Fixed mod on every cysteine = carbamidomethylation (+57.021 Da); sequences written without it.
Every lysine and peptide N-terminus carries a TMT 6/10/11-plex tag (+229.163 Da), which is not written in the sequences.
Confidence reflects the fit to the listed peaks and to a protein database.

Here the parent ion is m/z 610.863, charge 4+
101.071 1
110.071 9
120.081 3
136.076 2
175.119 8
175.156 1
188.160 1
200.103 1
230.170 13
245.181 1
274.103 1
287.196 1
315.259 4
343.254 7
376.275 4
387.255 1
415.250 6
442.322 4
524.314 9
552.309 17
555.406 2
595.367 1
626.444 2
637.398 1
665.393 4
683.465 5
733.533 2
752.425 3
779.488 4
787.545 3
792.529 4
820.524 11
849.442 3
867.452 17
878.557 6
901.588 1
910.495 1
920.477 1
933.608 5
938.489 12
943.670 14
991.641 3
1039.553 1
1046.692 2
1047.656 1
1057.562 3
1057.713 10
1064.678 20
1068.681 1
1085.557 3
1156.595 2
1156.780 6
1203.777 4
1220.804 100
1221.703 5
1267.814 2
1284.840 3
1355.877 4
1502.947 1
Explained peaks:
ion	m/z
y1 +K	376.275
y2 +K	733.533
y2^3	245.181
y4 +PL	943.670
y5 +N	1057.713
y6 +V	1156.780
y7 +Q	1284.840
y8 +A	1355.877
y9 +F	1502.947
b2 +GQ	415.250
b3 +H	552.309
b4 +L	665.393
b5 +S	752.425
b6 +D	867.452
b7 +A	938.489
b8 +F	1085.557
b9 +A	1156.595
y7-NH3	1267.814
b6-H2O	849.442
b7-H2O	920.477
a2	387.255
a3	524.314
a4	637.398
a7	910.495
a8	1057.562
internal SDA	274.103
imm(Q)	101.071
imm(H)	110.071
imm(F)	120.081
cleaved tag	230.170
Candidate: GQHLSDAFAQVNPLKK (0.99)
Mods: only the fixed ones
Chemical formula: C102[13C]12H185N26[15N]3O29
Theoretical neutral mass: 2439.4207 Da
Bond coverage: 13 of 15
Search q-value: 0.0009
Protein: Glutathione S-transferase theta-1 (GSTT1, P30711)
Species: Homo sapiens
Precursor neutral mass: 2439.423 Da
Order not shown by the fragments: G1-Q2, P13-L14

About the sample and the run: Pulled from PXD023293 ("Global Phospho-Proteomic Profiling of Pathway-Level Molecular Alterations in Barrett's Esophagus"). Sampled organism(s): Homo sapiens. Conditions of this sample: material: esophageal biopsy; multiplexed: Barrett's esophagus, paired adjacent normal and non-Barrett's control biopsies. Proteins were proteolysed with trypsin. Tandem mass spectra were obtained on Q Exactive HF-X. Where isotope peaks gave a fragment's charge, it was converted to its singly charged m/z.